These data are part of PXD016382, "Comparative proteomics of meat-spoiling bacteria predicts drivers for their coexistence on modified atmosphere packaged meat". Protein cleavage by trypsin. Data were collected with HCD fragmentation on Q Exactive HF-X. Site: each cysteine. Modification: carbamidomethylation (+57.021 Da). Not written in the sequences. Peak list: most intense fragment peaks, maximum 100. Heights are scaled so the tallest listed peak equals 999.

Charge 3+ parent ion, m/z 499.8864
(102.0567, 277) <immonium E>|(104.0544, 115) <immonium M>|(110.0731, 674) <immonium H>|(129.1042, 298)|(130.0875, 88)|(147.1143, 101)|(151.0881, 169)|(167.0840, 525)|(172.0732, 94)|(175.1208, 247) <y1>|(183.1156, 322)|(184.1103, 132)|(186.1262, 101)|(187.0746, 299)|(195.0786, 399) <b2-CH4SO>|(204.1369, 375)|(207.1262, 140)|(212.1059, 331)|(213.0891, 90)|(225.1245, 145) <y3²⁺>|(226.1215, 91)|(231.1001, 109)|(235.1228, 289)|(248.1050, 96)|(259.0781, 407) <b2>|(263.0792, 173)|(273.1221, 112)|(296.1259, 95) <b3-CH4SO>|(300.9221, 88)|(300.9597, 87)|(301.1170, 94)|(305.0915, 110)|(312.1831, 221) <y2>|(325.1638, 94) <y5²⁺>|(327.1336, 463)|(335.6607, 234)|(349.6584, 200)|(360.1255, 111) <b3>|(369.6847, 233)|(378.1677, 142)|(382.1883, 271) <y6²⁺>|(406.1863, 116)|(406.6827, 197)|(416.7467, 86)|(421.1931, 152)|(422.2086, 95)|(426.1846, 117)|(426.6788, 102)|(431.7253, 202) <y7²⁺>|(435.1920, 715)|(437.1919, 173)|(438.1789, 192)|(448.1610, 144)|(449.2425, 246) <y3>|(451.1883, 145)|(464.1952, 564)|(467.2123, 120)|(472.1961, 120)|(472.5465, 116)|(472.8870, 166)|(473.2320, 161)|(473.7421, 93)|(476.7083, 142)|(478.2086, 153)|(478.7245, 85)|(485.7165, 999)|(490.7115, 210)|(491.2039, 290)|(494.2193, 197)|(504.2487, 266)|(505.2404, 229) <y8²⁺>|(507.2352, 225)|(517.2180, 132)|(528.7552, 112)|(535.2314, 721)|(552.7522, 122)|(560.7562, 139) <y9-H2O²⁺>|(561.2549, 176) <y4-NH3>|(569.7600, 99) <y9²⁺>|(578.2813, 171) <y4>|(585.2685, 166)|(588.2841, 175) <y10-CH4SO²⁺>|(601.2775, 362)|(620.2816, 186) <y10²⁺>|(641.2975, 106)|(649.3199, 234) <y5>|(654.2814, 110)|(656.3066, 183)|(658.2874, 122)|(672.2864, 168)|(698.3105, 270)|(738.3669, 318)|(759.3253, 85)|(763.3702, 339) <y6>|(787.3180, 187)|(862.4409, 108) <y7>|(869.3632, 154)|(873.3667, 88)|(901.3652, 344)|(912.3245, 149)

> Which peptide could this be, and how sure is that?
(pyro)-QM(ox)TEM(ox)VNAEHHR
P(correct): 0.99
Not ruled out: none found